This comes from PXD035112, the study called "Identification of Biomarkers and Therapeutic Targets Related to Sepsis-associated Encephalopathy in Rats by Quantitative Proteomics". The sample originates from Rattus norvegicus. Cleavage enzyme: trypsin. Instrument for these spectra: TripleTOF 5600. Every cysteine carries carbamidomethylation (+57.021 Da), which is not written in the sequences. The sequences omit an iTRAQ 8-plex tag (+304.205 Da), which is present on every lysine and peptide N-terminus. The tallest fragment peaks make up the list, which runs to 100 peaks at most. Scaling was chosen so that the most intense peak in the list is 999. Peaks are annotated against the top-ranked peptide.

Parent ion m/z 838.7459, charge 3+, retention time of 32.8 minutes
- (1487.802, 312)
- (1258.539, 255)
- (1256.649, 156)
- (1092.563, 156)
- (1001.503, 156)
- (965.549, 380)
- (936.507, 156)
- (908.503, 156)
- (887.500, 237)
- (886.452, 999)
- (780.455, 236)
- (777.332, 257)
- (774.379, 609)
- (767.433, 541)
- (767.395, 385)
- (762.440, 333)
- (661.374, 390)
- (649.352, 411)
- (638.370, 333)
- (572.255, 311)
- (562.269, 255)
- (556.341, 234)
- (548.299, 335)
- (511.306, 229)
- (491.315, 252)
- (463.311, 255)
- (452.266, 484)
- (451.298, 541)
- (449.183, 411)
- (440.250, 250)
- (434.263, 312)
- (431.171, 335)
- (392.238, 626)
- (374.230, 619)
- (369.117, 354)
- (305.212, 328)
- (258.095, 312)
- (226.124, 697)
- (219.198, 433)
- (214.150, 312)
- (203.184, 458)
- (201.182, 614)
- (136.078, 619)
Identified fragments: 136.08 = Imm-Y | 305.21 = tag ion | 562.27 = y4 | 572.26 = y9-H2O^2 | 649.35 = b3-H2O | 762.44 = b4-H2O | 780.46 = b4 | 886.45 = y7 | 908.50 = b5 | 965.55 = b6 | 1001.50 = y8 | 1256.65 = b8
Best hit: FSQLQGYQPCDPQVICNR [90%]
Molecular formula: C101[13C]7H168N31[15N]O33S2; Calculated monoisotopic mass: 2513.2098 Da; Precursor error: +2.4 ppm; Matched intensity: 27%; Backbone bonds with an ion: 7 of 17; Protein match: Spectrin, beta, non-erythrocytic 4 (Sptbn4, A0A0G2K677)